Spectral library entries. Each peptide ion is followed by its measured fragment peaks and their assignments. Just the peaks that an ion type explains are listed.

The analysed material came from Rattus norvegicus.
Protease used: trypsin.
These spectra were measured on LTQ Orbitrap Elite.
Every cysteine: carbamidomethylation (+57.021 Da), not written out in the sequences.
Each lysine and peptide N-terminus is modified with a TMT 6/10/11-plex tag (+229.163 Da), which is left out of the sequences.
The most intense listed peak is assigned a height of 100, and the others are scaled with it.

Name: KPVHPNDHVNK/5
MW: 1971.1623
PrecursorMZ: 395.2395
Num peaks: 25
110.072 100 imm. H
230.170 39 whole tag
294.218 14 b1²⁺
327.130 15 int PND
342.743 9 b2²⁺
351.529 8 y7³⁺
363.727 7 y4²⁺
367.136 6 int NDH
376.276 33 y1
377.907 4 b6³⁺
392.278 48 b3²⁺
416.248 16 b7³⁺
460.808 35 b4²⁺
461.934 4 b8³⁺
464.190 14 int HPND
473.295 9 y2-NH3
478.262 11 y6²⁺
490.319 63 y2
526.788 12 y7²⁺
566.358 7 b6²⁺
587.427 7 b1
589.387 16 y3
615.360 4 b7-NH3²⁺
623.868 20 b7²⁺
783.548 5 b3
Match confidence: almost certain, 99%

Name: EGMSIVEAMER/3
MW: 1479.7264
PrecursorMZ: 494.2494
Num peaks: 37
102.056 8 imm. E
104.053 8 imm. M
158.092 5 y1-NH3
173.093 4 int EA-CO
173.129 4 int SI-CO
175.091 4 int AM-CO
175.119 31 y1
201.087 6 int EA
201.123 12 int SI
203.085 4 int AM
229.118 9 int VE
230.170 14 whole tag
233.096 3 int ME-CO
261.090 7 int ME
287.135 12 y2-NH3
300.156 5 int VEA
304.161 10 y2
314.118 4 int EAM-H2O
331.218 5 a1
332.128 3 int EAM
359.213 6 b1
416.234 21 b2
418.175 8 y3-NH3
435.202 10 y3
506.239 49 y4
519.280 14 a3
547.275 39 b3
606.312 22 a4
616.297 34 b4-H2O
634.307 100 b4
635.279 66 y5
719.396 22 a5
729.379 6 b5-H2O
734.350 36 y6
747.391 35 b5
846.456 5 b6
847.437 3 y7
Match confidence: almost certain, 99%

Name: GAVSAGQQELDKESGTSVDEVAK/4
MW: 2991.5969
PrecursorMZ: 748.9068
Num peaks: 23
101.071 12 imm. Q
186.087 9 int GQ
230.170 54 whole tag
245.077 8 int DE
258.108 8 int QE
376.275 47 y1
429.303 6 a3
447.313 100 y2
457.297 20 b3
526.322 6 b4-H2O
544.330 23 b4
546.382 30 y3
615.366 28 b5
672.387 17 b6
675.423 14 y4
790.451 31 y5
800.446 24 b7
821.960 11 b12²⁺
886.484 17 b13²⁺
928.506 8 b8
1044.043 12 b17-NH3²⁺
1152.597 10 y17-NH3²⁺
1159.596 13 b19²⁺
Match confidence: almost certain, 99%

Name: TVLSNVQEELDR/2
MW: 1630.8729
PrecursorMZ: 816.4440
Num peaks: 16
158.092 5 y1-NH3
175.119 70 y1
230.170 100 whole tag
273.120 8 y2-NH3
303.224 13 a1
331.218 29 b1
402.294 10 a2
403.233 9 y3
430.286 35 b2
532.274 17 y4
543.370 18 b3
630.410 11 b4
744.444 26 b5
843.509 20 b6
1089.516 25 y9
1301.674 15 y11
Match confidence: almost certain, 99%